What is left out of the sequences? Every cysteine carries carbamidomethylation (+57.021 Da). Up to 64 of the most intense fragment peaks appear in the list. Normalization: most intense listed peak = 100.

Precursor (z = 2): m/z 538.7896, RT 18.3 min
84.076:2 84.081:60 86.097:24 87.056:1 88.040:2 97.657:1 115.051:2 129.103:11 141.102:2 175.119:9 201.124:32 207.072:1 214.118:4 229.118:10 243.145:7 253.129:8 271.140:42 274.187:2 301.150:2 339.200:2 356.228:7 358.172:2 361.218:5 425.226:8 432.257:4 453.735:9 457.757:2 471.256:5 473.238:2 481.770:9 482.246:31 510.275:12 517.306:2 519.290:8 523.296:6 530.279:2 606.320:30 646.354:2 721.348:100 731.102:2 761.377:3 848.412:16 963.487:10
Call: LK(gg)DSSASVR
Assignment confidence: near certain
Mods: a diglycine remnant of ubiquitin on K2
Monoisotopic mass: 1075.5622 Da
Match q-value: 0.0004
Protein match: Maestro heat-like repeat-containing protein family member 1 (Mroh1, E0CZ22)
Precursor neutral mass: 1075.565 Da
Order not fixed by the main ion series: none
Peak assignments:
mz,ion
721.348,y7
482.246,y8++
606.320,y6
86.097,imm L/I
963.487,y8
175.119,y1
519.290,y5
356.228,b2
361.218,y3
471.256,b3
432.257,y4
473.238,y8-H2O++
358.172,int. K(gg)D
339.200,b2-NH3
88.040,imm D
274.187,y2
530.279,precursor-NH3++

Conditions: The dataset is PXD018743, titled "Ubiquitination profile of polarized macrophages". Organism: Mus musculus. Experimental condition: material: macrophages; treatment: vehicle (PBS); extract: K-ε-GG ubiquitin remnant peptide enrichment. Digestion: trypsin. Recorded with HCD fragmentation (instrument: Q Exactive).